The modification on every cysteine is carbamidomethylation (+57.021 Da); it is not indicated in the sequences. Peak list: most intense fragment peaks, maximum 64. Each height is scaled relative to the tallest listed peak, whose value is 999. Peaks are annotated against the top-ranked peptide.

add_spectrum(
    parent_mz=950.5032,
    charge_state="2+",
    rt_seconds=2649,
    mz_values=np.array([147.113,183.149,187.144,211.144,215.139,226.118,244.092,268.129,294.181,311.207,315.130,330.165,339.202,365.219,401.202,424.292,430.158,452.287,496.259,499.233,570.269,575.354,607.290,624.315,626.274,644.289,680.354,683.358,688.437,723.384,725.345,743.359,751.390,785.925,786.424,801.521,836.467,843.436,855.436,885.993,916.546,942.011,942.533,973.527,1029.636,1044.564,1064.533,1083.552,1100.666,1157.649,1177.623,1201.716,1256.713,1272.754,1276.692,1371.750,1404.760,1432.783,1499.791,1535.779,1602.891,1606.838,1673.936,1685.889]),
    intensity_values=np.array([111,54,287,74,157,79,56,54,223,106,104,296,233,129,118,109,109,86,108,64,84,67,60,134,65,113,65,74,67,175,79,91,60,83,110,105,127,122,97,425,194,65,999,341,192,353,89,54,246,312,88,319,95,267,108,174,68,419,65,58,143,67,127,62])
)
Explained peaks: 147.113 is y1, 187.144 is a2, 215.139 is b2, 244.092 is QD internal, 294.181 is y2, 315.130 is DAQ internal, 330.165 is b3, 365.219 is y3, 401.202 is b4, 430.158 is DAQD internal, 496.259 is y4, 607.290 is y5-NH3, 624.315 is y5, 626.274 is b6-H2O, 644.289 is b6, 723.384 is y6, 725.345 is b7-H2O, 743.359 is b7, 785.925 is y14^2+, 786.424 is y14^2+ iso1, 836.467 is y7, 843.436 is y15^2+, 973.527 is y8, 1044.564 is y9, 1064.533 is b10, 1157.649 is y10, 1177.623 is b11, 1256.713 is y11, 1276.692 is b12, 1371.750 is y12, 1404.760 is b13, 1499.791 is y13, 1535.779 is b14, 1606.838 is b15, 1685.889 is y15
Hits:
#1 TLDAQDVLAHLVQMAFK - confident, 99%
Elemental formula: C85H138N22O25S
Precursor mass error: -0.3 ppm
Backbone bonds with an ion: 15 of 16
Taxon: Homo sapiens

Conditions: Organism of origin: Homo sapiens. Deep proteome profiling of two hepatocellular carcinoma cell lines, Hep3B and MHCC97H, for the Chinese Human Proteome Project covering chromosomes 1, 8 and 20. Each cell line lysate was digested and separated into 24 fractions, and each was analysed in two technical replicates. Sample conditions: run type: fraction series; strain: Hep3B; material: cells; health: hepatocellular carcinoma; method: Q Exactive, data-dependent LC-MS/MS; fraction: fraction 21. The data were collected using HCD fragmentation.